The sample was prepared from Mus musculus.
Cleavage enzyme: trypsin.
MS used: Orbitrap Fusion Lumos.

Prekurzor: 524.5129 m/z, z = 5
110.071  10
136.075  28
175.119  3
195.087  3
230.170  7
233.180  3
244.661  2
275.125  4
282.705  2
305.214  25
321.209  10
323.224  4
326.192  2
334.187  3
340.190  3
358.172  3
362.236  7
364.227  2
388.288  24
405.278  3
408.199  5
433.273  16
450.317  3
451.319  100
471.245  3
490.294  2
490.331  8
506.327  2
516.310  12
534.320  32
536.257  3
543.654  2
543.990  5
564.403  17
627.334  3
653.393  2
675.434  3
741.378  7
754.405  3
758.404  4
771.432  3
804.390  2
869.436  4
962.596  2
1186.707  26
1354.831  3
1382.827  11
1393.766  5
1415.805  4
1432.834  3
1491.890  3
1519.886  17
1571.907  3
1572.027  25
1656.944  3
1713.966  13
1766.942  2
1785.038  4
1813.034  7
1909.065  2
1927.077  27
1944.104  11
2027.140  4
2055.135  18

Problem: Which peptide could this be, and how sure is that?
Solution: [TMTpro]-GATYGK[TMTpro]PVHHGVNQLK[TMTpro] (0.99)

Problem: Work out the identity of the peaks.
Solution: {"110.07": "Imm-H", "136.08": "Imm-Y", "195.09": "int(HG)", "275.13": "int(HH)", "282.71": "y2++", "305.21": "cleaved tag", "334.19": "int(PVH)", "362.24": "b1", "405.28": "a2", "408.20": "int(HGVN)", "433.27": "b2", "451.32": "y1", "471.25": "int(PVHH)", "490.33": "int(GK[TMTpro])", "506.33": "a3", "516.31": "b3-H2O", "534.32": "b3", "564.40": "y2", "627.33": "int(PVHHGV)", "653.39": "int(YGK[TMTpro])", "675.43": "y3-NH3", "754.41": "b5", "962.60": "y6", "1186.71": "b6", "1354.83": "a8", "1382.83": "b8", "1415.81": "y10-NH3", "1432.83": "y10", "1491.89": "a9", "1519.89": "b9", "1656.94": "b10", "1713.97": "b11", "1785.04": "a12", "1813.03": "b12", "1909.07": "b13-H2O", "1927.08": "b13", "2027.14": "a14", "2055.14": "b14"}

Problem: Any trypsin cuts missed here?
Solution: None.

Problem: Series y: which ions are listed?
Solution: y1, y2, y6 and y10.